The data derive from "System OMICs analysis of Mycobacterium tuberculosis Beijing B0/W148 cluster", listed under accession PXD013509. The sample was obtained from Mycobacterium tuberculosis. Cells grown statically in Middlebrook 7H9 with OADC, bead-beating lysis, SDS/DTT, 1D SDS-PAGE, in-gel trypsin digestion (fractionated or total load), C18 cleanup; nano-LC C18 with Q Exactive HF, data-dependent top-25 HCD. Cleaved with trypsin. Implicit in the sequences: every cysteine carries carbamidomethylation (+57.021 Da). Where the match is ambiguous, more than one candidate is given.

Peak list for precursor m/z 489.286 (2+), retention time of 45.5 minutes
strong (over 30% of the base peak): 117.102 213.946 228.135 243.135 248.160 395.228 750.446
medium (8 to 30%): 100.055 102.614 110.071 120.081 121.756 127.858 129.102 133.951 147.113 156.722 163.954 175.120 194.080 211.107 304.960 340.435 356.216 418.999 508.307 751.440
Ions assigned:
mz,ion
147.11,y1
248.16,y2
395.23,y3
508.31,y4
750.45,y6
228.14,b2
129.10,y1-H2O
211.11,b2-NH3
356.22,LEI internal
120.08,immonium F
Putative IDs: {"VQLEIFTK": "99%"}
Calculated monoisotopic mass: 976.5593 Da
Matched intensity: 42%
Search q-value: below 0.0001
Organism: Mycobacterium tuberculosis
Neutral mass: 976.557 Da